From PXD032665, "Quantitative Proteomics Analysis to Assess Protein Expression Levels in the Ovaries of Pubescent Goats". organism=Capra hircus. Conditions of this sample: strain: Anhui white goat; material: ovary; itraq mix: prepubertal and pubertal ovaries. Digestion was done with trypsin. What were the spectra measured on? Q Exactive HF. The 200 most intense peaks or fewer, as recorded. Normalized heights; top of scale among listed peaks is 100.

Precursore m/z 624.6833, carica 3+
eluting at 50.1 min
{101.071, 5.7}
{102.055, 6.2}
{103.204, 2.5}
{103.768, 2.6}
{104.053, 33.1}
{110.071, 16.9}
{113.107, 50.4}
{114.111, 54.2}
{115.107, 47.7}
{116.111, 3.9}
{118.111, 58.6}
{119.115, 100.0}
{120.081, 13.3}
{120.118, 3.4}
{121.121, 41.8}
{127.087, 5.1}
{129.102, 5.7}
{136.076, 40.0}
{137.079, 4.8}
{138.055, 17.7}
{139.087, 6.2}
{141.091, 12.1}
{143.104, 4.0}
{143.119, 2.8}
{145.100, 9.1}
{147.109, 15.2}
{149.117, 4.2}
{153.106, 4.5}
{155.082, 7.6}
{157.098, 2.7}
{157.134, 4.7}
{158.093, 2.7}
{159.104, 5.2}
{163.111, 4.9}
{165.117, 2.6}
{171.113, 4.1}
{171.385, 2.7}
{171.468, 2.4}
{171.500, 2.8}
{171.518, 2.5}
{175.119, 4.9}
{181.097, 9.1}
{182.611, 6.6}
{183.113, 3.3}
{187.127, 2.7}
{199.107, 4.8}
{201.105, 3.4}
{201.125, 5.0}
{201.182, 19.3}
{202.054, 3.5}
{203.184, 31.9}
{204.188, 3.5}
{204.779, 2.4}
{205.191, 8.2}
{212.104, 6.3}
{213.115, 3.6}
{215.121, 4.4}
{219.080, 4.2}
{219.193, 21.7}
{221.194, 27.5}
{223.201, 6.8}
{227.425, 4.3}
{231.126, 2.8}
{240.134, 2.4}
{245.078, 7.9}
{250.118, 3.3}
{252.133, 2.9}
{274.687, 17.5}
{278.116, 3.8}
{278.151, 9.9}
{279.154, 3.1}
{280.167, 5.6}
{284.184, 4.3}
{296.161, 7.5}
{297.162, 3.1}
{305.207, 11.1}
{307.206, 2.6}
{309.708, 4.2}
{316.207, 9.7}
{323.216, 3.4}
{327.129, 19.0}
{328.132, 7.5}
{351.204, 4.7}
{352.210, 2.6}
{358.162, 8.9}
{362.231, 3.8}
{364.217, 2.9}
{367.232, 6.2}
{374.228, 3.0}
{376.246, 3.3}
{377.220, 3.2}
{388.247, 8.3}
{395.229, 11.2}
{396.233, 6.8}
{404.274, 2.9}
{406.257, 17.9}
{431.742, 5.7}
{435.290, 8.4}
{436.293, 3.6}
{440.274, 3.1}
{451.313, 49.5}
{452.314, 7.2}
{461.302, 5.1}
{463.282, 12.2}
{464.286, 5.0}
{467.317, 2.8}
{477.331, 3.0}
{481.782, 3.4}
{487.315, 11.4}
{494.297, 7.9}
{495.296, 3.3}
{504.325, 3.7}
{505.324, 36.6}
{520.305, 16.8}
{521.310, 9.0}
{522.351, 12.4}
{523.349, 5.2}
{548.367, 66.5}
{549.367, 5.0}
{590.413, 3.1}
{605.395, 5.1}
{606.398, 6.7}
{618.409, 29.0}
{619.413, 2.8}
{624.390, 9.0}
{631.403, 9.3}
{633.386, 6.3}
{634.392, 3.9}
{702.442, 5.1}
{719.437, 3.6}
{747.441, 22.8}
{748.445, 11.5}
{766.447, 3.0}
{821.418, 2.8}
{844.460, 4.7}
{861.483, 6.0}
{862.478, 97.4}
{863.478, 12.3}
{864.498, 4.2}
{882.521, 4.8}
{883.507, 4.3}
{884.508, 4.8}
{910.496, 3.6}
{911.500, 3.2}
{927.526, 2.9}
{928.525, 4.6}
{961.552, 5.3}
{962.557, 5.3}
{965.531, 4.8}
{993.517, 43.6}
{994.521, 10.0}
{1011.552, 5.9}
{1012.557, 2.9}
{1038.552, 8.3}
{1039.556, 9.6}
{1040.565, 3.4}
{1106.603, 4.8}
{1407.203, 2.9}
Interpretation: [+304.2054]-TVIEDMLAM[+15.9949]PK[+304.2054] - near certain
PTMs: an iTRAQ 8-plex tag on the N-terminus, oxidation on M9 and an iTRAQ 8-plex tag on K11 | Molecular formula: C68[13C]14H142N18[15N]2O24S2 | Calculated mass: 1871.0358 Da | Mass error: -4.1 ppm | Bonds covered: 8 of 10 | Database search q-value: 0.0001 | Taxon: Capra hircus | Observed mass: 1871.028 Da | Order not fixed by the main ion series: E4-D5, A8-M9
Peak labels: 102.055 immonium E; 104.053 immonium M; 113.107 reporter; 114.111 reporter; 115.107 reporter; 116.111 reporter; 118.111 reporter; 119.115 reporter; 120.118 reporter; 121.121 reporter; 274.687 y2++; 406.257 b1+; 451.313 y1+; 452.314 y1+ M+1; 477.331 a2+; 487.315 b2-H2O+; 505.324 b2+; 548.367 y2+; 549.367 y2+ M+1; 590.413 a3+; 618.409 b3+; 619.413 b3+ M+1; 631.403 y3-CH4SO+; 702.442 y4-CH4SO+; 766.447 y4+; 844.460 b5-H2O+; 862.478 b5+; 863.478 b5+ M+1; 993.517 b6+; 994.521 b6+ M+1; 1106.603 b7+